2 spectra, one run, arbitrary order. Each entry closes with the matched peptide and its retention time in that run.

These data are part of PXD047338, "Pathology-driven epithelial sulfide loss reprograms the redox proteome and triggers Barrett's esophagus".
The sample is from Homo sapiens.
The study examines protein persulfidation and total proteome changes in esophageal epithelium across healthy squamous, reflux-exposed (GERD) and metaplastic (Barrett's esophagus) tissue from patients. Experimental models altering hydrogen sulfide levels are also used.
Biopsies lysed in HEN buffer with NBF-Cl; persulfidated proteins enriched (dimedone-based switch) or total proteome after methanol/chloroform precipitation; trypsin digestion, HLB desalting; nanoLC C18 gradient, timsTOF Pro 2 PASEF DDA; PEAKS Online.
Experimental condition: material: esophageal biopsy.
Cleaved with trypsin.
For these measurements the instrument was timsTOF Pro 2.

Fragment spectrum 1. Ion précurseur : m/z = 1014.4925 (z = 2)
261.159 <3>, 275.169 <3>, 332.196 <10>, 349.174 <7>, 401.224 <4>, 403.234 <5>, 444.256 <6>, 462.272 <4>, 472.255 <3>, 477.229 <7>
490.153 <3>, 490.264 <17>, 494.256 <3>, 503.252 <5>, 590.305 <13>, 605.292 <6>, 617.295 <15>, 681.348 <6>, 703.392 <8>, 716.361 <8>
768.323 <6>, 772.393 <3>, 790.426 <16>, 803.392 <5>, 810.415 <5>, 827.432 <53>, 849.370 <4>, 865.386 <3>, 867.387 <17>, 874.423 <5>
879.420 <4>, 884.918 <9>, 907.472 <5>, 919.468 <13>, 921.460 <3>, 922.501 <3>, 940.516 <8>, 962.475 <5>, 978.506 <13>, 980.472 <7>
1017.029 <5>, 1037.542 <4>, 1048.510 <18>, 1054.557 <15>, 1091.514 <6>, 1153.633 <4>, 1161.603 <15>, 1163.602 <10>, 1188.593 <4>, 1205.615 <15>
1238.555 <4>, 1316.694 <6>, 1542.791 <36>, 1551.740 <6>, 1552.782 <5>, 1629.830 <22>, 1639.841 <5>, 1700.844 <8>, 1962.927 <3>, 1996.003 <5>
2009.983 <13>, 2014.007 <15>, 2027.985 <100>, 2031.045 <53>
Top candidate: FLESQM[Dioxidation]VIEESILQSDK
Confidence: 90%
Marked peaks: 2027.985 [precursor], 1048.510 [y9], 867.387 [b7], 790.426 [y7], 1161.603 [y10], 919.468 [y8], 590.305 [y5], 703.392 [y6], 349.174 [y3], 980.472 [b8], 477.229 [b4], 1551.740 [b13], 768.323 [b6], 1091.514 [b9-H2O], 605.292 [b5], 962.475 [b8-H2O], 1238.555 [b10], 849.370 [b7-H2O], 261.159 [b2]
Elution time: 96.8 minutes

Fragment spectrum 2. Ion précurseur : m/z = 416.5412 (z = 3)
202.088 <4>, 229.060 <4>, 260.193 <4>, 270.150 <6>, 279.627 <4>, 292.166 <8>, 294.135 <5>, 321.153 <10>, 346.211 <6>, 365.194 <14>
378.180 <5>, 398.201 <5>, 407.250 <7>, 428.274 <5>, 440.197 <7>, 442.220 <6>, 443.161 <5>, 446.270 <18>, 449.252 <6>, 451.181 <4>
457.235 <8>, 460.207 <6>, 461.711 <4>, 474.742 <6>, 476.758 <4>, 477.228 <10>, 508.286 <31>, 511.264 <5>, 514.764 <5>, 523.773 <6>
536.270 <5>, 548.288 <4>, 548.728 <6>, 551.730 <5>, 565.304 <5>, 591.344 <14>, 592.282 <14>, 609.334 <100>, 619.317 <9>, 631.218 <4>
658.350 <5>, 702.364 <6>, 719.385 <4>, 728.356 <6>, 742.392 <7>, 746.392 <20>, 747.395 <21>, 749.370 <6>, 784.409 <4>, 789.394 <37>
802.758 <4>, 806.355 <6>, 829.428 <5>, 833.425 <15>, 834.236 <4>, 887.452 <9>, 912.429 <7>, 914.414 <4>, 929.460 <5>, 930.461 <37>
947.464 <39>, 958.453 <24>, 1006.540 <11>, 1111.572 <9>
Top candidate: NSVNSHTIGRY
Confidence: 99%
Marked peaks: 609.334 [y5], 947.464 [y8], 508.286 [y4], 746.392 [y6], 833.425 [y7], 321.153 [y2-NH3], 523.773 [y9²⁺], 514.764 [y9-H2O²⁺], 929.460 [y8-H2O], 378.180 [y3-NH3]
Elution time: 22.1 minutes